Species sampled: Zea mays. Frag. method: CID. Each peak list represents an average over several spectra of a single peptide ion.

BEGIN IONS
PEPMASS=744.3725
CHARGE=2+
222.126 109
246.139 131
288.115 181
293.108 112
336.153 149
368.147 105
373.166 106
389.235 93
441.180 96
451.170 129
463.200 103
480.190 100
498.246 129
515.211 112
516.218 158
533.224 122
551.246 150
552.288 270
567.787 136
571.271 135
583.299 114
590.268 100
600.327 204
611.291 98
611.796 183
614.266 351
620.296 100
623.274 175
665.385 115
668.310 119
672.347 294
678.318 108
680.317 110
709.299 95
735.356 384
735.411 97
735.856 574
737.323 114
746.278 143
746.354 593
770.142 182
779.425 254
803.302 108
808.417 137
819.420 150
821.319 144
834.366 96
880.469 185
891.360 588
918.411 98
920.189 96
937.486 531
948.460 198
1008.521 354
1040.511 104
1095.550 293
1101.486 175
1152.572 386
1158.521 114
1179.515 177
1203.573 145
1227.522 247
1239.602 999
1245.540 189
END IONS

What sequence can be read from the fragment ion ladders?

The precursor is at m/z 744.3725, its charge is 2+, and its neutral mass is 1486.730 Da.

Beginning at water plus a proton (19.018), read the y ions from the C-terminus:
y ion 389.235: +370.217 = an unresolved gap
y ion 552.288: +163.053 = Y
y ion 665.385: +113.097 = L/I
y ion 779.425: +114.040 = N
y ion 880.469: +101.044 = T
y ion 937.486: +57.017 = G
y ion 1008.521: +71.035 = A
y ion 1095.550: +87.029 = S
y ion 1152.572: +57.022 = G
y ion 1239.602: +87.030 = S
Last y ion to whole peptide (MH+): 248.14 = a gap (could be F + T, in either order)

Series: b; read from: N-terminus; start: a proton (1.007):
b ion 336.153: +335.146 = an unresolved gap
b ion 480.190: +144.037 = a gap (could be G + S, in either order)
b ion 551.246: +71.056 = A
b ion 709.299: +158.053 = a gap (could be A + S, or G + T, in either order)

That gives [248.14 Da]SGSAGTNLY[370.217 Da]; these steps do not settle the rest. Any L could be I.

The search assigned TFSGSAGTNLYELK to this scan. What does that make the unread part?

TF accounts for the 248.14 gap (calc. 248.116).
ELK accounts for the 370.217 gap (calc. 370.222).
Calculated mass 1486.730 Da; observed 1486.730 Da.

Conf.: near certain, 99%
Labelled peaks: 293.108 = int(YE), 336.153 = b3, 389.235 = y3, 480.190 = b5, 533.224 = b6-18, 551.246 = b6, 552.288 = y4, 567.787 = y11-18^2+, 590.268 = b7-18, 611.291 = y12-18^2+, 611.796 = y12-17^2+, 620.296 = y12^2+, 665.385 = y5, 709.299 = b8, 735.356 = p-18^2+, 735.856 = p-17^2+, 779.425 = y6, 880.469 = y7, 918.411 = b10-18, 937.486 = y8, 1008.521 = y9, 1095.550 = y10, 1152.572 = y11, 1239.602 = y12